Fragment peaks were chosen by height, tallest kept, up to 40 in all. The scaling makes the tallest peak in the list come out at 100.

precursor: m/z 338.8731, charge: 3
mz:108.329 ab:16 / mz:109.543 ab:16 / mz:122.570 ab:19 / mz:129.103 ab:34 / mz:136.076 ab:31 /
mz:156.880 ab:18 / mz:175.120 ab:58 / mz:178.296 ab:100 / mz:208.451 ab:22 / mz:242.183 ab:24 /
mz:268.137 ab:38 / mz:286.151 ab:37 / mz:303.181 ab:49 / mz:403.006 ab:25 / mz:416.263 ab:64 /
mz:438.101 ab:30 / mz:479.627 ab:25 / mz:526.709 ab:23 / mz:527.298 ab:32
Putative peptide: KIQTQLQR (98%)
Chemical formula: C43H79N15O13 | Calculated monoisotopic mass: 1013.5982 Da | Mass error: -0.7 ppm | Intensity explained: 40% | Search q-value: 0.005 | Measured neutral mass: 1013.597 Da | Order not fixed by the main ion series: K1-I2, Q3-Q5
Fragment matches:
175.12  y1
303.18  y2
416.26  y3
242.18  b2
286.15  y2-NH3
527.30  y4-NH3

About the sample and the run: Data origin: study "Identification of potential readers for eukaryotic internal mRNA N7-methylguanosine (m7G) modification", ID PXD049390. The sample derives from Homo sapiens. Sample details: strain: HepG2; material: cell lysate; extract: biotinylated RNA probe streptavidin pull-down; fraction: gel band 02. Proteolysis: trypsin. Instrument used: Orbitrap Fusion Lumos.